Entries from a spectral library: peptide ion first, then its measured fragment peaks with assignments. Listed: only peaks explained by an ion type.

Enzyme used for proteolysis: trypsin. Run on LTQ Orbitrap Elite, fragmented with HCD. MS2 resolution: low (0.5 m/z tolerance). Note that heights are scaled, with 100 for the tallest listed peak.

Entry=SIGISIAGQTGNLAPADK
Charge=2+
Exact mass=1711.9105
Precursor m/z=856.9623
idx & M/Z & rel_int [%] & Annotation \\
1 & 173.1 & 19 & a2 \\
2 & 201.1 & 21 & b2 \\
3 & 240.1 & 7 & b3-H2O \\
4 & 258.1 & 54 & b3 \\
5 & 262.1 & 10 & y2 \\
6 & 343.3 & 25 & a4 \\
7 & 353.1 & 7 & b4-H2O \\
8 & 371.3 & 9 & b4 \\
9 & 430.2 & 100 & y4 \\
10 & 431.3 & 13 & y4 isotope \\
11 & 440.3 & 25 & b5-H2O \\
12 & 458.2 & 8 & b5 \\
13 & 483.3 & 9 & y5-H2O \\
14 & 501.2 & 28 & y5 \\
15 & 553.5 & 9 & b6-H2O \\
16 & 614.3 & 9 & y6 \\
17 & 624.5 & 7 & b7-H2O \\
18 & 642.3 & 9 & b7 \\
19 & 728.4 & 7 & y7 \\
20 & 785.5 & 16 & y8 \\
21 & 886.5 & 15 & y9 \\
22 & 1014.7 & 11 & y10 \\
23 & 1071.6 & 50 & y11 \\
24 & 1072.7 & 16 & y11 isotope \\
25 & 1142.7 & 39 & y12 \\
26 & 1143.6 & 24 & y12 isotope \\
27 & 1255.5 & 17 & y13 \\
28 & 1342.8 & 25 & y14 \\
29 & 1343.8 & 17 & y14 isotope \\
Assignment confidence: 99%

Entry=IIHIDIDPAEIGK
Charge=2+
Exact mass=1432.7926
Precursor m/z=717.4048
idx & M/Z & rel_int [%] & Annotation \\
1 & 129.2 & 20 & y1-H2O \\
2 & 147.1 & 14 & y1 \\
3 & 186.1 & 10 & y2-H2O \\
4 & 187.1 & 14 & y2-NH3 \\
5 & 199.2 & 14 & a2 \\
6 & 204.1 & 25 & y2 \\
7 & 227.2 & 11 & b2 \\
8 & 317.3 & 15 & y3 \\
9 & 364.2 & 68 & b3 \\
10 & 365.2 & 23 & b3 isotope \\
11 & 477.3 & 9 & b4 \\
12 & 592.4 & 10 & b5 \\
13 & 604.6 & 100 & y11^2+ \\
14 & 614.3 & 80 & y6 \\
15 & 615.3 & 15 & y6 isotope \\
16 & 705.5 & 11 & b6 \\
17 & 708.6 & 10 & precursor-H2O^2+ \\
18 & 729.4 & 11 & y7 \\
19 & 820.4 & 20 & b7 \\
20 & 821.4 & 13 & b7 isotope \\
21 & 842.5 & 10 & y8 \\
22 & 957.6 & 41 & y9 \\
23 & 958.5 & 14 & y9 isotope \\
24 & 1070.6 & 25 & y10 \\
25 & 1071.6 & 16 & y10 isotope \\
26 & 1117.7 & 9 & b10 \\
27 & 1207.7 & 12 & y11 \\
Assignment confidence: 99%